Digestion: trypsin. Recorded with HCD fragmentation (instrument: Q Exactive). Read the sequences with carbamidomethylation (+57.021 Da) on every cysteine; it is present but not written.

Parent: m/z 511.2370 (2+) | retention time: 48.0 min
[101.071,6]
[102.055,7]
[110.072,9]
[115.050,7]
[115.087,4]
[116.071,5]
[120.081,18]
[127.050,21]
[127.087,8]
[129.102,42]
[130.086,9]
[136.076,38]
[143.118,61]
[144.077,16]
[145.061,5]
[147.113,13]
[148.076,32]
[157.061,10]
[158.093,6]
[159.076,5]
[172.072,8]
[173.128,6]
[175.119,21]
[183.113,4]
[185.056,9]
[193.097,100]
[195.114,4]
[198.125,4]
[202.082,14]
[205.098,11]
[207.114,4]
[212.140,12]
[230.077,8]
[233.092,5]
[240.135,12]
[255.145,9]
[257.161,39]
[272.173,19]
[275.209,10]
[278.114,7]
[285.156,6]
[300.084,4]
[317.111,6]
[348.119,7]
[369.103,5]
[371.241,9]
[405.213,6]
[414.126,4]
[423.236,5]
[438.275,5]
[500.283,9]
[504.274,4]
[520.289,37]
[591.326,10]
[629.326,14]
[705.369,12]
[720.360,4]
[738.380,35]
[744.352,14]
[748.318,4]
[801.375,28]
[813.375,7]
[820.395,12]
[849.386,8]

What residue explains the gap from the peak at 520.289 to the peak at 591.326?
The difference is 71.037, which corresponds to alanine (A), residue mass 71.037.

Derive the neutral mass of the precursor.
Subtract 1.00728 from the m/z and multiply the result by 2: 1020.459 Da.

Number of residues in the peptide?
Length: 9 residues.

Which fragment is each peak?
  120.081 immonium F
  158.093 y1-NH3
  175.119 y1
  185.056 b2-NH3
  202.082 b2
  300.084 b3-NH3
  317.111 b3
  414.126 b4-NH3
  423.236 y3
  520.289 y4
  591.326 y5
  705.369 y6
  820.395 y7

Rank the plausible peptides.
SNDNAPTFR
Confidence: 99%

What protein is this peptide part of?
Desmocollin-3 (DSC3, Q14574), residues 348 to 356.

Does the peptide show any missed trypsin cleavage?
Missed cleavages: none.

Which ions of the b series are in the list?
b2 and b3.

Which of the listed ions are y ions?
y1, y3, y4, y5, y6 and y7.